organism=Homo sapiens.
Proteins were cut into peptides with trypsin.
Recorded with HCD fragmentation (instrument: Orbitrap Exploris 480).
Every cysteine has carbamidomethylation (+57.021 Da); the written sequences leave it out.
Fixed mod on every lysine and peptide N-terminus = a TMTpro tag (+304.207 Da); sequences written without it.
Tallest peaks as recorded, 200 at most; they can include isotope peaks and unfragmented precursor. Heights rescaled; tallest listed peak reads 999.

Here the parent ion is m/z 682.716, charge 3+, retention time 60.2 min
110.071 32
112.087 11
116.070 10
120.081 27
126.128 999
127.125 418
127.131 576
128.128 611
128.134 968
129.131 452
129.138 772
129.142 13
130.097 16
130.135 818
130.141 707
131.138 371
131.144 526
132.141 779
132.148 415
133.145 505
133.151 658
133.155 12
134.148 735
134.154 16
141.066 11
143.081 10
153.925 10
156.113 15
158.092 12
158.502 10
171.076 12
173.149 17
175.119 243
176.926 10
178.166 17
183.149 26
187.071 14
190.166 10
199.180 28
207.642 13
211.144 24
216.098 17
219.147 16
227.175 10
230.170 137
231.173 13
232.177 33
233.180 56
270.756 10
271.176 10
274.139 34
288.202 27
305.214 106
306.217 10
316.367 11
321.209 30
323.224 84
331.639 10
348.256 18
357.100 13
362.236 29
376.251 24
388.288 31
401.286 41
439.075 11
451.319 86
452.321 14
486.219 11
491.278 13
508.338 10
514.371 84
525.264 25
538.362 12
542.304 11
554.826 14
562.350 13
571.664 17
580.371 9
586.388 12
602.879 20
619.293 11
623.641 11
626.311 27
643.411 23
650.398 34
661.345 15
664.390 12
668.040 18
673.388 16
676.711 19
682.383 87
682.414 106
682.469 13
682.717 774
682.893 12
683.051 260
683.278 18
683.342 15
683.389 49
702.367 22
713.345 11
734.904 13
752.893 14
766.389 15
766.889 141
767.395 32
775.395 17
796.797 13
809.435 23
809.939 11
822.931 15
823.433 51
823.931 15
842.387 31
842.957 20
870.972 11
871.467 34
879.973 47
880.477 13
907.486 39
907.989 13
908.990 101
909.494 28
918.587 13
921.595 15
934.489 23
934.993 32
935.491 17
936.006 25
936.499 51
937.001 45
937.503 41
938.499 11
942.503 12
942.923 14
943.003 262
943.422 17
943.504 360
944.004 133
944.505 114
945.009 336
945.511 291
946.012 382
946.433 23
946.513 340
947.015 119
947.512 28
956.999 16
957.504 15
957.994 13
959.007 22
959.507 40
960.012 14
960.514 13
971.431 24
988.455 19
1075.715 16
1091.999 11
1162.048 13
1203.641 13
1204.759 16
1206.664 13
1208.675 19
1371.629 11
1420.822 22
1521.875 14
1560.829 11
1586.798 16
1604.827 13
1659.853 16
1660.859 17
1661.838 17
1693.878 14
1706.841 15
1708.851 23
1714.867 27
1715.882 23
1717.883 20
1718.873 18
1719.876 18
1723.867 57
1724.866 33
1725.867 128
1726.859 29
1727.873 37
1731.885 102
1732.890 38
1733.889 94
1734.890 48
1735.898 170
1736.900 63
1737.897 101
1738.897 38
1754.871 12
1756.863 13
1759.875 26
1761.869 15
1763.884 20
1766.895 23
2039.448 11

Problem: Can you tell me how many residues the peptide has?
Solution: It has 12 residues.

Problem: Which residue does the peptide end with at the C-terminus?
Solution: R, that is, arginine.

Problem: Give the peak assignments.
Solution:
175.119  y1
288.202  y2
401.286  y3
514.371  y4
643.411  y5
1075.715  y6
538.362  y6^2+
1204.759  y7
602.879  y7^2+
1420.822  y9
1521.875  y10
842.957  y11^2+
362.236  b1
525.264  b2
626.311  b3
713.345  b4
842.387  b5
971.431  b6
702.367  b7^2+
766.889  b8^2+
823.433  b9^2+
879.973  b10^2+
158.092  y1-NH3
271.176  y2-NH3
870.972  b10-H2O^2+
871.467  b10-NH3^2+
676.711  precursor-H2O^3+
682.717  precursor^3+
112.087  immonium R-NH3
305.214  intact tag
126.128  reporter ion
127.125  reporter ion
127.131  reporter ion
128.128  reporter ion
128.134  reporter ion
129.131  reporter ion
129.138  reporter ion
129.142  reporter ion
130.135  reporter ion
130.141  reporter ion
131.138  reporter ion
131.144  reporter ion
132.141  reporter ion
132.148  reporter ion
133.145  reporter ion
133.151  reporter ion
133.155  reporter ion
134.148  reporter ion
134.154  reporter ion
306.217  intact tag isotope
683.051  precursor^3+ isotope
683.389  precursor^3+ 2nd isotope
767.395  b8^2+ isotope
823.931  b9^2+ isotope
880.477  b10^2+ isotope

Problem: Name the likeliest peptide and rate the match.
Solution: GM(+31.99)TSEEKEILIR [90%]